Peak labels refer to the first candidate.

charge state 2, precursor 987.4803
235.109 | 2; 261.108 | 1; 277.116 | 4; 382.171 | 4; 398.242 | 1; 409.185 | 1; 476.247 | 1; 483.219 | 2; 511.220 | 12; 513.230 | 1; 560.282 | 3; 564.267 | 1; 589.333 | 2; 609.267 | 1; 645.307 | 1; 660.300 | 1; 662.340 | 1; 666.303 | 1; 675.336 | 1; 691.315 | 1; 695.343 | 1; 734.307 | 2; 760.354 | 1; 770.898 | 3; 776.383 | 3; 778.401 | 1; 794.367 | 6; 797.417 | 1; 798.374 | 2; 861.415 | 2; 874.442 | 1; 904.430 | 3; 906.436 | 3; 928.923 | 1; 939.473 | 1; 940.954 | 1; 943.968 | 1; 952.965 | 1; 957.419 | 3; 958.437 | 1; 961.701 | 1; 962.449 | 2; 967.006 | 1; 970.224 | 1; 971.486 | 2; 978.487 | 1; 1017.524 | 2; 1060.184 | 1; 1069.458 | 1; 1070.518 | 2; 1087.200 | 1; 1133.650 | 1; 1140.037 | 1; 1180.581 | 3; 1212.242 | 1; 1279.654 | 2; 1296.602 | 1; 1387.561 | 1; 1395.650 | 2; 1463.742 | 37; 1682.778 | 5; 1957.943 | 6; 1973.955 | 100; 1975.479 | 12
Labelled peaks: y5 = 589.33 | y8 +DAE = 904.43 | y9 +L = 1017.52 | y10 +Y = 1180.58 | y11 +V = 1279.65 | y13 +PS = 1463.74 | b2 +YA = 235.11 | b3 +F = 382.17 | b4 +E = 511.22 | b7 +PSV = 794.37 | b8 +Y = 957.42 | b9 +L = 1070.52 | y12-NH3(2+) = 675.34 | y15-H2O(2+) = 861.42 | prec-H2O(2+) = 978.49 | prec = 1973.96
Candidate peptides:
1. YAFEPSVYLDAENQLSK (confident, 99%)
PTMs: none; Formula: C90H132N20O30; Calculated mass: 1972.9418 Da; Precursor neutral mass: 1972.946 Da; Stretches of unproven order: Y1-A2, P5-S6, D10-E12, N13-K17

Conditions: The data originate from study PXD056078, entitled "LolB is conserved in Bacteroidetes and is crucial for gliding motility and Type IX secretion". The analysed material came from Flavobacterium johnsoniae. Digestion was done with trypsin. Acquisition was done on timsTOF Pro.